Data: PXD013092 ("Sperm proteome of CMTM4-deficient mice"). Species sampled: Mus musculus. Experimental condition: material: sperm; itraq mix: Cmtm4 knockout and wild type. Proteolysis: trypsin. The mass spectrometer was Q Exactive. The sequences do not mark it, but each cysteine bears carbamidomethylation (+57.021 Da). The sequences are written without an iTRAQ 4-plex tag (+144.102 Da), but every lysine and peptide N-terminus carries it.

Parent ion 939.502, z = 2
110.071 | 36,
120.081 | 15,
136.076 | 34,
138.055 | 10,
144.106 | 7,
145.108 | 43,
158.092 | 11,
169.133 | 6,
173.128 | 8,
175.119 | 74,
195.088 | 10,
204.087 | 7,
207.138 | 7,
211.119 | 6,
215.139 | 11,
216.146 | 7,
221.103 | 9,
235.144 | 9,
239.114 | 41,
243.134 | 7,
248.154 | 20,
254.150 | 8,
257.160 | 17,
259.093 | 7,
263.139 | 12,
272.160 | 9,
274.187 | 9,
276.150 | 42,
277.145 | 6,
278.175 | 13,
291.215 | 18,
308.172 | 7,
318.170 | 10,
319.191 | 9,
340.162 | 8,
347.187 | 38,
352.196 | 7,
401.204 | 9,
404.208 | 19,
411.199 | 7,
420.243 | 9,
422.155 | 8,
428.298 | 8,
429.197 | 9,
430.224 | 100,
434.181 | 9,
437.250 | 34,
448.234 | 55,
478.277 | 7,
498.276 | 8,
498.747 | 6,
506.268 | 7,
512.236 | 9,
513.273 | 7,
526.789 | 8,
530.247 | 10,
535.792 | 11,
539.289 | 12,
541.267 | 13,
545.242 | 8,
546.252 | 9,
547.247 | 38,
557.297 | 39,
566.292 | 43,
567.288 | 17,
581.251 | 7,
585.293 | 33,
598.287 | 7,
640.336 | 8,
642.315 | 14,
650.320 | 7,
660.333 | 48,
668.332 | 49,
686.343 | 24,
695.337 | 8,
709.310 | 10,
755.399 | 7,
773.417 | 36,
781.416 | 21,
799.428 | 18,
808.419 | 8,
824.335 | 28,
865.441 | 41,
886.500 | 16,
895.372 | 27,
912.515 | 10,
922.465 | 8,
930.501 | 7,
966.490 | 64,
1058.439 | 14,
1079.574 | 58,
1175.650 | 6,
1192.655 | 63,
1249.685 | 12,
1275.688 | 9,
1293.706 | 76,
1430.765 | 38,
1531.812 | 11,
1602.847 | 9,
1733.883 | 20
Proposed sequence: MATHTLITGLEEYVR
Estimated confidence: 99%
Chemical formula: C80[13C]3H136N21[15N]O25S
Intensity explained: 71%
From protein: Large proline-rich protein BAG6 (Bag6, Q9Z1R2)
Organism: Mus musculus
Precursor neutral mass: 1876.989 Da
Marked peaks: imm. H = 110.071, imm. Y = 136.076, whole tag = 145.108, y1-NH3 = 158.092, y1 = 175.119, internal TH-CO = 211.119, internal TL = 215.139, internal TH-H2O = 221.103, internal YV-CO = 235.144, internal TH = 239.114, internal LE = 243.134, a1 = 248.154, internal ITG-H2O = 254.150, y2-NH3 = 257.160, internal EE = 259.093, internal YV = 263.139, internal ITG = 272.160, y2 = 274.187, b1 = 276.150, a2 = 319.191, internal THT = 340.162, b2 = 347.187, internal HTL = 352.196, internal TGLE = 401.204, internal ATHT = 411.199, a3 = 420.243, internal EEY = 422.155, internal GLEE = 429.197, b3-H2O = 430.224, y3 = 437.250, b3 = 448.234, b8-H2O++ = 498.276, b9-H2O++ = 526.789, b9++ = 535.792, a4 = 557.297, y4 = 566.292, b4-H2O = 567.288, b4 = 585.293, b5-H2O = 668.332, b5 = 686.343, y5 = 695.337, b6-H2O = 781.416, b6 = 799.428, y6 = 808.419, y7 = 865.441, b7 = 912.515, precursor-H2O++ = 930.501, y8 = 966.490, y9 = 1079.574, y10 = 1192.655, y11-H2O = 1275.688, y11 = 1293.706, y12 = 1430.765, y13 = 1531.812, y14 = 1602.847